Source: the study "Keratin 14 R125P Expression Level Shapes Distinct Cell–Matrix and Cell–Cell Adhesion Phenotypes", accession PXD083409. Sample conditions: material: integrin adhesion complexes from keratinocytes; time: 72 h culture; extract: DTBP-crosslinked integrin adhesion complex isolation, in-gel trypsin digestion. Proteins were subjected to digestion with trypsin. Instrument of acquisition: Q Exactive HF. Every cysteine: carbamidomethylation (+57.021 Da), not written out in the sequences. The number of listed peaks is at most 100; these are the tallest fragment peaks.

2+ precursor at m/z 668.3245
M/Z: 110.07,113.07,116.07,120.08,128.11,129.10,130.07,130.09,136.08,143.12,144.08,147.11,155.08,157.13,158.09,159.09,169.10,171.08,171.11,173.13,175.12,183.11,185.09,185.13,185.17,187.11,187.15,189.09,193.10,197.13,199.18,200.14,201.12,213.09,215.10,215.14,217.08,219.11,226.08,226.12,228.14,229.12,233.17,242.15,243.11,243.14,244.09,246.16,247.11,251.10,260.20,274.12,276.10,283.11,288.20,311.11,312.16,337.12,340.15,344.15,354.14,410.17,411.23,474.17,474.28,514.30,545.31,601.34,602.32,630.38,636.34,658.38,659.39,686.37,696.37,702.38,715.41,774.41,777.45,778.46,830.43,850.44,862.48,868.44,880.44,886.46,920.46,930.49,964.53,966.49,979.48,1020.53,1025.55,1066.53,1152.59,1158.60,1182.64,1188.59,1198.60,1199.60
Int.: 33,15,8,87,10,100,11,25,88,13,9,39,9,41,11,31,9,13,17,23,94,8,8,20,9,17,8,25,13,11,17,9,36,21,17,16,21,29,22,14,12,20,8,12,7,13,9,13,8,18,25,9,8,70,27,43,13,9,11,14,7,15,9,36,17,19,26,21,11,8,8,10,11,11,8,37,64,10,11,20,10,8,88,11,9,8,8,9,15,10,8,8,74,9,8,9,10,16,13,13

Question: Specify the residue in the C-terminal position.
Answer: R, that is, arginine.

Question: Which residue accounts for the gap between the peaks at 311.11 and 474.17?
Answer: The distance between the peaks is 163.06, which fits the residue mass of tyrosine (Y), 163.06.

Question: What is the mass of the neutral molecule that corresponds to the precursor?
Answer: 1334.634 Da, which is the difference m/z − 1.00728 multiplied by 2.

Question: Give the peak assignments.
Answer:
- y1 +R, 175.12
- y4 +ALD, 474.28
- y5 +A, 545.31
- y6 +I, 658.38
- y7 +G, 715.41
- y8 +F, 862.48
- y9 +Y, 1025.55
- y10 +Y, 1188.59
- b2 +M(+15.99)Y, 311.11
- b3 +Y, 474.17
- y1-17, 158.09
- b2-64, 247.11
- b3-64, 410.17
- a2, 283.11
- internal-GIA, 242.15
- Imm-F, 120.08
- Imm-Y, 136.08

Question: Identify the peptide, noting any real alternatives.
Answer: M(+15.99)YYFGIAALDR
Reliability: 99%
Runners-up: nothing close

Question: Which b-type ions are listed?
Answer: b2 and b3.

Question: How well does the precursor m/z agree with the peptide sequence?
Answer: The m/z should be 668.3237 in theory, so the error is +1.2 ppm.